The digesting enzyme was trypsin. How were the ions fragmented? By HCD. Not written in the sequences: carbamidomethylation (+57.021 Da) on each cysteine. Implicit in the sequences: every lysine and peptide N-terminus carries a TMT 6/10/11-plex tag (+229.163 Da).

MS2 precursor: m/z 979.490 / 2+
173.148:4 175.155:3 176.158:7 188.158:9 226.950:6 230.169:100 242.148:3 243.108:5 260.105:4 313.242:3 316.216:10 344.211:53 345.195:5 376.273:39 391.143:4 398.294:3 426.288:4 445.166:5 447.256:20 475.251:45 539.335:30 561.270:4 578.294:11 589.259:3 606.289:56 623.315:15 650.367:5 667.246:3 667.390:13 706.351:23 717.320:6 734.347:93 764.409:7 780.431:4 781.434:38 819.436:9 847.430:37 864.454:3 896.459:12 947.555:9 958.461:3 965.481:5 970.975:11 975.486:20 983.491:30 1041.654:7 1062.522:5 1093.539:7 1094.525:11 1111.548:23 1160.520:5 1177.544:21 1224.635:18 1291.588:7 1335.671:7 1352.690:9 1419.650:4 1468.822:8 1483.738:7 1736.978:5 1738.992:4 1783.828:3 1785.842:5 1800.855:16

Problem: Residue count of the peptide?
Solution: 12 residues long.

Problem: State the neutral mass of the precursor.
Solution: The expression (m/z − 1.00728) × 2 evaluates to 1956.965 Da.

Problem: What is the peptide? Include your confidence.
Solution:
  NMMQIQSDNQYK (0.99)

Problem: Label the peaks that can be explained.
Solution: 230.17 -> cleaved tag, 242.15 -> internal QI, 243.11 -> internal NQ, 260.11 -> internal MQ, 316.22 -> a1, 344.21 -> b1, 376.27 -> y1, 391.14 -> internal MMQ, 445.17 -> internal QSDN, 447.26 -> a2, 475.25 -> b2, 539.34 -> y2, 578.29 -> a3, 589.26 -> b3-NH3, 606.29 -> b3, 650.37 -> y3-NH3, 667.39 -> y3, 706.35 -> a4, 717.32 -> b4-NH3, 734.35 -> b4, 764.41 -> y4-NH3, 781.43 -> y4, 819.44 -> a5, 847.43 -> b5, 896.46 -> y5, 958.46 -> b6-NH3, 965.48 -> y6-H2O, 970.98 -> prec-NH3++, 975.49 -> b6, 983.49 -> y6, 1062.52 -> b7, 1093.54 -> y7-H2O, 1094.53 -> y7-NH3, 1111.55 -> y7, 1160.52 -> b8-NH3, 1177.54 -> b8, 1224.64 -> y8, 1291.59 -> b9, 1335.67 -> y9-NH3, 1352.69 -> y9, 1419.65 -> b10, 1483.74 -> y10

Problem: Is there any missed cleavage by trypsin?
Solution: The peptide contains none.

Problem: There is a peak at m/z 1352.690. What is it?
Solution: The ion y9 accounts for m/z 1352.690: the last 9 residues (QIQSDNQYK), charge 1+.

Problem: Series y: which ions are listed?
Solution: y1, y2, y3, y4, y5, y6, y7, y8, y9 and y10.